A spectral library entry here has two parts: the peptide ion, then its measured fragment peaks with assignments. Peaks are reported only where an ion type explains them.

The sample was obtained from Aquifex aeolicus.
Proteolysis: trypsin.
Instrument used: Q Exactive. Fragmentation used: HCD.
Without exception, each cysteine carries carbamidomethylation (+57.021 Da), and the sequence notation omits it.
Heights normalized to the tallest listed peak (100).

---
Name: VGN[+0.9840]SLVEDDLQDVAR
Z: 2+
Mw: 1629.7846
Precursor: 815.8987
masses: [175.118, 185.164, 201.123, 213.159, 246.155, 298.139, 316.149, 341.146, 345.222, 359.156, 444.245, 454.229, 460.252, 472.240, 553.300, 588.310, 701.391, 931.446, 1043.482, 1060.490, 1159.559, 1272.644]
heights: [16, 8, 9, 11, 10, 11, 7, 7, 11, 9, 12, 12, 6, 16, 6, 9, 17, 32, 8, 100, 65, 24]
annotation: ["y1", "int(LV-CO)", "int(SL)", "int(LV)", "y2", "int(N[+0.9840]SL-H2O)", "int(N[+0.9840]SL)", "b4-H2O", "y3", "b4", "a5", "b5-H2O", "y4", "b5", "b6-H2O", "y5", "y6", "y8", "b10", "y9", "y10", "y11"]
How sure: highly likely, 95%

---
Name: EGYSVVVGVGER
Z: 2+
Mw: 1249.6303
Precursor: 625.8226
masses: [159.076, 175.118, 187.070, 286.141, 344.161, 361.185, 517.270, 616.342, 715.409, 814.477, 901.512]
heights: [15, 57, 14, 22, 19, 15, 51, 56, 100, 23, 44]
annotation: ["a2", "y1", "b2", "int(VGE)", "y3-NH3", "y3", "y5", "y6", "y7", "y8", "y9"]
How sure: almost certain, 99%

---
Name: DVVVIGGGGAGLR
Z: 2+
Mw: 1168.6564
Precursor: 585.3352
masses: [171.149, 175.119, 187.108, 199.144, 215.102, 228.134, 314.171, 379.220, 413.240, 530.305, 587.325, 644.347, 757.430, 856.498]
heights: [8, 10, 25, 8, 50, 5, 72, 4, 23, 5, 23, 100, 79, 39]
annotation: ["int(VV-CO)", "y1", "a2", "int(VV)", "b2", "int(IGG)", "b3", "y9^2", "b4", "y6", "y7", "y8", "y9", "y10"]
How sure: almost certain, 99%